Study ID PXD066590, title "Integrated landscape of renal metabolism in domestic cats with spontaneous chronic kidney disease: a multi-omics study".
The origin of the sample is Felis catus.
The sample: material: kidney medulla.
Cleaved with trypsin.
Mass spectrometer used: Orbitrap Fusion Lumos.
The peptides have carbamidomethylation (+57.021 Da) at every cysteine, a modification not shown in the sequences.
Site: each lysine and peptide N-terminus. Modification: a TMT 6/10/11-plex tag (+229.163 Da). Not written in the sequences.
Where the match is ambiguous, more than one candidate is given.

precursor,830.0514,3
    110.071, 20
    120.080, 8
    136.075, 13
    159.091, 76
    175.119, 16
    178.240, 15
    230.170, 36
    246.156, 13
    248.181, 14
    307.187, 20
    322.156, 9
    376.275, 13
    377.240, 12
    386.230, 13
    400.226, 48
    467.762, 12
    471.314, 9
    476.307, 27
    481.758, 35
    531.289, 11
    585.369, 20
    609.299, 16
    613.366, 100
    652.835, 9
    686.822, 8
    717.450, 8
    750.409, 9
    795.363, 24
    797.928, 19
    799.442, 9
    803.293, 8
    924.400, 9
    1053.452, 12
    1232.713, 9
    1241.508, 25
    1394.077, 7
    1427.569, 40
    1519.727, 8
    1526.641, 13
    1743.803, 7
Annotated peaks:
| m/z | ion |
|---|---|
| 175.119 | y1 |
| 246.156 | y2 |
| 609.299 | y5 |
| 795.363 | y7 |
| 924.400 | y8 |
| 1053.452 | y9 |
| 1241.508 | y11 |
| 1427.569 | y13 |
| 1526.641 | y14 |
| 377.240 | b1 |
| 476.307 | b2 |
| 613.366 | b3 |
| 307.187 | b3 2+ |
| 799.442 | b4 |
| 400.226 | b4 2+ |
| 481.758 | b5 2+ |
| 531.289 | b6 2+ |
| 652.835 | b9 2+ |
| 585.369 | a3 |
| 110.071 | imm. H |
| 120.080 | imm. F |
| 136.075 | imm. Y |
| 159.091 | imm. W |
| 230.170 | tag ion |
Shortlist:
1. FVHWYVGEGMEEGEFSEAR (confidence 99%)
Modifications: only the fixed ones
Matched intensity: 78%
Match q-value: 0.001
Order taken from the database: G7-E8, G13-E14, F15-E17